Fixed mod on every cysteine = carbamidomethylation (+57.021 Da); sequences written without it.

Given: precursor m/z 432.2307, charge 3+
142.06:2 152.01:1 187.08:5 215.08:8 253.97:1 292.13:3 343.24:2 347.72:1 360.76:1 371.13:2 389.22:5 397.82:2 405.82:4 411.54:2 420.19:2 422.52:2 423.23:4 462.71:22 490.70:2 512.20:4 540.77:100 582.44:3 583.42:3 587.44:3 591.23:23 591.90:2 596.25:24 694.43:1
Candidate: LTGVFGHPVSDR[Label:13C(6)15N(4)]
How sure: 0.99
Mods: a heavy SILAC label on R12
Monoisotopic mass: 1293.6705 Da
Error: -0.2 ppm
Bond coverage: 6 of 11
Measured neutral mass: 1293.670 Da
Stretches of unproven order: G6-H7, P8-R12
Matched peaks:
m/z 540.77: y10 2+
m/z 591.23: y11 2+
m/z 462.71: y8 2+
m/z 215.08: b2
m/z 187.08: a2
m/z 389.22: y7 2+
m/z 512.20: y9 2+
m/z 292.13: y5 2+
m/z 583.42: y5
m/z 582.44: y11-H2O 2+
m/z 343.24: a4
m/z 371.13: b4

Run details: Species of origin: Staphylococcus aureus subsp. aureus str. Newman. Recorded for this sample: strain: Newman; material: cells; medium: chemically defined medium without methionine; treatment: methionine addition after methionine deprivation; dose: 10 mM methionine. The digestion used trypsin. Low-resolution MS/MS; allow 0.5 m/z on fragment masses.